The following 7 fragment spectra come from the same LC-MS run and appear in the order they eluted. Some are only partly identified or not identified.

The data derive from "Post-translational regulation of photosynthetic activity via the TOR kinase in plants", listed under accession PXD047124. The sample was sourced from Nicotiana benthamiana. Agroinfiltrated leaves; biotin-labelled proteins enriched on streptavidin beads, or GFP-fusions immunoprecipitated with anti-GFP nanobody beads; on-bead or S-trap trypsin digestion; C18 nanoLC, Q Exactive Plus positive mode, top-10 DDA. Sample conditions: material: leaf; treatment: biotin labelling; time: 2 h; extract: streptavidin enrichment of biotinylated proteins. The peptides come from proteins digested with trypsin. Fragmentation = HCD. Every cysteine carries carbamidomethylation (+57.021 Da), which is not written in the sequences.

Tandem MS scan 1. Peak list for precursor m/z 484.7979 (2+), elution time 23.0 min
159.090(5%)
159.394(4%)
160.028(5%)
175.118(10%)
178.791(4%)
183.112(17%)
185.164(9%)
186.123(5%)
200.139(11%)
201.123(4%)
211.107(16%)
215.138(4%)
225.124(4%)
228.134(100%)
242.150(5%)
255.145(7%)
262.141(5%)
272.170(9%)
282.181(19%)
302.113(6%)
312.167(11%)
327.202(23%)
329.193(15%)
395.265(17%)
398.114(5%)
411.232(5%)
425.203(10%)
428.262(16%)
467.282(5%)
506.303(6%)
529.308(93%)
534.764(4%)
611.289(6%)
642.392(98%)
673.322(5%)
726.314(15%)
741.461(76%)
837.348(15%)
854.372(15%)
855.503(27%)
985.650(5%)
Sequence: VQVIEKPR
Assignment confidence: leaning
Neutral mass: 967.581 Da
Fragment assignments: y1 (175.12), a2 (200.14), b2-NH3 (211.11), b2 (228.13), y2-NH3 (255.15), y2 (272.17), b3 (327.20), y4 (529.31), y5 (642.39), y6 (741.46)

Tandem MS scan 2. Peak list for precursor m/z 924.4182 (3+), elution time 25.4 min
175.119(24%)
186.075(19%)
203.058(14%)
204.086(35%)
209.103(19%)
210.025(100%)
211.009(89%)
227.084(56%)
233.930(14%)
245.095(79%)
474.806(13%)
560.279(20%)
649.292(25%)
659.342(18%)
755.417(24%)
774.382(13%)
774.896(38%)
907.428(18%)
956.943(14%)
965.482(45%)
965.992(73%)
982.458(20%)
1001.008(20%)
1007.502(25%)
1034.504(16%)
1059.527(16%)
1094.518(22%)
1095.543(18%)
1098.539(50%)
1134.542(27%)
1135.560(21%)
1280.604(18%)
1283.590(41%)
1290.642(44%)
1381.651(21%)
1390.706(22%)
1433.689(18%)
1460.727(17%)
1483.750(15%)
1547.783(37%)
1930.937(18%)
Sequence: no reliable match
Neutral mass: 2770.233 Da

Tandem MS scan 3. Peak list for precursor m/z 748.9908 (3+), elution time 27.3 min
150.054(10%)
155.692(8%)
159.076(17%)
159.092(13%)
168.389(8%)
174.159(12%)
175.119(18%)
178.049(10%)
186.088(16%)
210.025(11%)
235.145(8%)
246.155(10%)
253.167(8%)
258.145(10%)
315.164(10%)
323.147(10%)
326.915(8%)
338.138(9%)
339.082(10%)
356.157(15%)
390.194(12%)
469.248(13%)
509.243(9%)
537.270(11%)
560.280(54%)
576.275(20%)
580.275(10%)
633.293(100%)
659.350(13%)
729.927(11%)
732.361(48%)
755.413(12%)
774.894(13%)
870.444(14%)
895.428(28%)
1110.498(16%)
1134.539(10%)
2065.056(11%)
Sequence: unidentified
Neutral mass: 2243.951 Da

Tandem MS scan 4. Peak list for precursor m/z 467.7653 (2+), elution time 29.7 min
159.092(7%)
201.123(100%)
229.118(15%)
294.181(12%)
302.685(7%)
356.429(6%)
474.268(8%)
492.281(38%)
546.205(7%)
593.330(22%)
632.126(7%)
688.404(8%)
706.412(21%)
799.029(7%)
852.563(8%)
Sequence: DLLTPTFK
Assignment confidence: confident
Formula: C44H71N9O13
Mass error: -1.2 ppm
Cleavages seen: 4 of 7
Neutral mass: 933.516 Da
Residues the ladder does not order: D1-L2, P5-T6, F7-K8
Fragment assignments: a2 (201.12), b2 (229.12), y2 (294.18), y4-H2O (474.27), y4 (492.28), y5 (593.33), y6-H2O (688.40), y6 (706.41)

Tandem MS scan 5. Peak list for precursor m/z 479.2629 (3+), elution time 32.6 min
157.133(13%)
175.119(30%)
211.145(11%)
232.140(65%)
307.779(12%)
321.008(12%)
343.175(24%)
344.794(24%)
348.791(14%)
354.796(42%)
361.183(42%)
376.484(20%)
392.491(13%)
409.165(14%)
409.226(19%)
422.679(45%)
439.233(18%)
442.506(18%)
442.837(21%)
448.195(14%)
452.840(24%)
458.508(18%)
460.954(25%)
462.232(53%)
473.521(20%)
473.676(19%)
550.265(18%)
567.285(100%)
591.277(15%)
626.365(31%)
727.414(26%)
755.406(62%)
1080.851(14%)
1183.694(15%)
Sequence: unidentified
Neutral mass: 1434.767 Da

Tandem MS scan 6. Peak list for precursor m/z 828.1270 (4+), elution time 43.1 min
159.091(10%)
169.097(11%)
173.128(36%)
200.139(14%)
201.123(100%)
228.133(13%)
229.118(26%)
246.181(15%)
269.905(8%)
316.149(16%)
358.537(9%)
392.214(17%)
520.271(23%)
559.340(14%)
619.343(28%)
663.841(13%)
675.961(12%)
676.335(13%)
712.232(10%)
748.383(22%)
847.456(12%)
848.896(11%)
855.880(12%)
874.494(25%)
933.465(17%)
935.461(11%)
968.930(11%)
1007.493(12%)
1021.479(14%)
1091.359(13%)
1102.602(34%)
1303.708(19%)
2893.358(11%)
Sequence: unidentified
Neutral mass: 3308.479 Da

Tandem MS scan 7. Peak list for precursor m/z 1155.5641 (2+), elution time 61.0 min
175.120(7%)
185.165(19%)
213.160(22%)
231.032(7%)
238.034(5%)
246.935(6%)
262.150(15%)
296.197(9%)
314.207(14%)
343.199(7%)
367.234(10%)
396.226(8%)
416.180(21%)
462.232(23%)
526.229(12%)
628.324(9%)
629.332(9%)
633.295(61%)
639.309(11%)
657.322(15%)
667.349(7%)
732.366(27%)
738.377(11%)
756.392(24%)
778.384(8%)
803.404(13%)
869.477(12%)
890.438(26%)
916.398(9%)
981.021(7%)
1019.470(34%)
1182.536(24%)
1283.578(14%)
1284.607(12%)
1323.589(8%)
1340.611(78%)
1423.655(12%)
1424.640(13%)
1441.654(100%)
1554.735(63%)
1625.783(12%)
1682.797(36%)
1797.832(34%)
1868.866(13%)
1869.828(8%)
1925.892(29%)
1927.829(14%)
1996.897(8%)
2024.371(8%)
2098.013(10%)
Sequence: no confident match
Neutral mass: 2309.114 Da